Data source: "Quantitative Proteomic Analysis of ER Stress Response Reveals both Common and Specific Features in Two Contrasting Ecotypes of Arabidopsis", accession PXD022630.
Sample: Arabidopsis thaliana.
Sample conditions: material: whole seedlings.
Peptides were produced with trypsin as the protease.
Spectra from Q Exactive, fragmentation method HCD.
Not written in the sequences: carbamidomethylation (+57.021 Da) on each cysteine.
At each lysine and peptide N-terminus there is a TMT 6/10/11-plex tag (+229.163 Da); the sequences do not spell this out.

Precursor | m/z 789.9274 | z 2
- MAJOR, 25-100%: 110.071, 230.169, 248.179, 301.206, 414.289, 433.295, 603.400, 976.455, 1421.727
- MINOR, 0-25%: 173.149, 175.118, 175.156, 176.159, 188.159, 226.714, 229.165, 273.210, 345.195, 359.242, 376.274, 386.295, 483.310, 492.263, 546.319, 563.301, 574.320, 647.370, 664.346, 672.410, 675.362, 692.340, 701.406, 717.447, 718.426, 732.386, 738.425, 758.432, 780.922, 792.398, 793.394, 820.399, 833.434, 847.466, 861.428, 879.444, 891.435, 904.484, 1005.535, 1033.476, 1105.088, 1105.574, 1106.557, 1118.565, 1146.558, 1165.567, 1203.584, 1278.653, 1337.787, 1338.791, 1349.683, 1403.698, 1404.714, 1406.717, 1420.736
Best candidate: ALCTGEN[Deamidated]GIGK
Certainty: 0.99
Modified residues: deamidation on N7
Calculated monoisotopic mass: 1577.8489 Da
Share of listed intensity explained: 63%
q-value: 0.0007
Source protein: Peptidyl-prolyl cis-trans isomerase CYP19-3 (CYP19-3, Q38867)
Protein's organism: Arabidopsis thaliana
Neutral mass: 1577.840 Da
Order taken from the database: none
Peak identities: 376.27 y1 | 433.30 y2 | 603.40 y4 | 718.43 y5 | 847.47 y6 | 904.48 y7 | 1005.54 y8 | 1165.57 y9 | 1278.65 y10 | 301.21 b1 | 414.29 b2 | 574.32 b3 | 675.36 b4 | 732.39 b5 | 861.43 b6 | 976.46 b7 | 1033.48 b8 | 1146.56 b9 | 1203.58 b10 | 273.21 a1 | 386.30 a2 | 546.32 a3 | 647.37 a4 | 833.43 a6 | 1118.57 a9 | 780.92 parent-H2O^2+ | 230.17 cleaved tag